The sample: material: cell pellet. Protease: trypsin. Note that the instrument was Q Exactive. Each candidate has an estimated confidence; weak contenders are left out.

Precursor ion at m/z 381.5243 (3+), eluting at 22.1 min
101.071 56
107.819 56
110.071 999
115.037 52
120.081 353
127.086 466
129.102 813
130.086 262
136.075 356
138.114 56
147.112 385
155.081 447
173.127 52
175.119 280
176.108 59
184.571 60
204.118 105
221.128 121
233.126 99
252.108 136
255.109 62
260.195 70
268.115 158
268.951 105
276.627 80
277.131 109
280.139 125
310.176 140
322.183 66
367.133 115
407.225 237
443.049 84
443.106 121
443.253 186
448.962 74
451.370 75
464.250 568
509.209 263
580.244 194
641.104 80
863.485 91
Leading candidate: AAHNDAVGPYK (confidence 99%)
Formula: C50H75N15O16
Monoisotopic mass: 1141.5516 Da
Precursor error: -0.5 ppm
Share of listed intensity explained: 69%
Bond coverage: 7 of 10
Protein match: Glutamate dehydrogenase (HMPREF9195_02299, A0AA87NKC4)
Measured neutral mass: 1141.551 Da
Order not fixed by the main ion series: A1-H3, N4-D5
Annotation: {"110.07": "Imm-H", "127.09": "internal-GP-CO", "129.10": "y1-H2O", "130.09": "y1-NH3", "136.08": "Imm-Y", "147.11": "y1", "155.08": "internal-GP", "204.12": "y3++", "252.11": "internal-HN", "255.11": "b5++", "280.14": "b3", "310.18": "y2", "367.13": "internal-HND", "407.23": "y3", "464.25": "y4", "509.21": "b5", "580.24": "b6"}